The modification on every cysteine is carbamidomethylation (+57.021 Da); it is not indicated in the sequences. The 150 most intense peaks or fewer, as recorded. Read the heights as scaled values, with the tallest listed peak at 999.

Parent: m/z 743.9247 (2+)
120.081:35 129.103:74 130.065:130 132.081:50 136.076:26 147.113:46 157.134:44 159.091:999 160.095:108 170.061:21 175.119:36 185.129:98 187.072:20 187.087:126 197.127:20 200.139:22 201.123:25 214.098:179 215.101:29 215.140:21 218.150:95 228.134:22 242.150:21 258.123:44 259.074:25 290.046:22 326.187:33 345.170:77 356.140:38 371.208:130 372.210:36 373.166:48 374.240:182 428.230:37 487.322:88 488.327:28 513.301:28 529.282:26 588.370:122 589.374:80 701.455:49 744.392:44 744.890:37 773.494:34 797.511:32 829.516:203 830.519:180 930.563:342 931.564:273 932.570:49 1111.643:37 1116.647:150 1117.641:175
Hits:
#1 LAWWTGALTLGVAK [very high]
Modified residues: none
Formula: C72H111N17O17
Error: +0.3 ppm
Explained intensity: 79%
Cleavages seen: 10 of 13
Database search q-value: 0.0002
Protein: NADPH-dependent stearoyl-CoA 9-desaturase (desA3, P9WNZ3)
Protein's organism: Mycobacterium tuberculosis
Measured neutral mass: 1485.835 Da
Explained peaks: 129.103 (y1-H2O) | 147.113 (y1) | 157.134 (a2) | 159.091 (imm(W)) | 160.095 (imm(W) iso1) | 185.129 (b2) | 197.127 (int(LT-H2O)) | 200.139 (y2-H2O) | 201.123 (y2-NH3) | 215.140 (int(LT)) | 218.150 (y2) | 228.134 (int(GVA)) | 242.150 (int(GAL)) | 258.123 (int(AW)) | 345.170 (int(WW-CO)) | 371.208 (b3) | 372.210 (b3 iso1) | 373.166 (int(WW)) | 374.240 (y4) | 487.322 (y5) | 488.327 (y5 iso1) | 588.370 (y6) | 589.374 (y6 iso1) | 701.455 (y7) | 829.516 (y9) | 830.519 (y9 iso1) | 930.563 (y10) | 931.564 (y10 iso1) | 932.570 (y10 iso2) | 1116.647 (y11) | 1117.641 (y11 iso1)

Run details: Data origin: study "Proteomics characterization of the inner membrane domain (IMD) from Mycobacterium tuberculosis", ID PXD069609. Derived from Mycobacterium tuberculosis TBR27. Conditions of this sample: material: inner membrane domain fraction; medium: Middlebrook 7H9 with OADC. For digestion, trypsin was used. Tandem mass spectra were obtained on Q Exactive.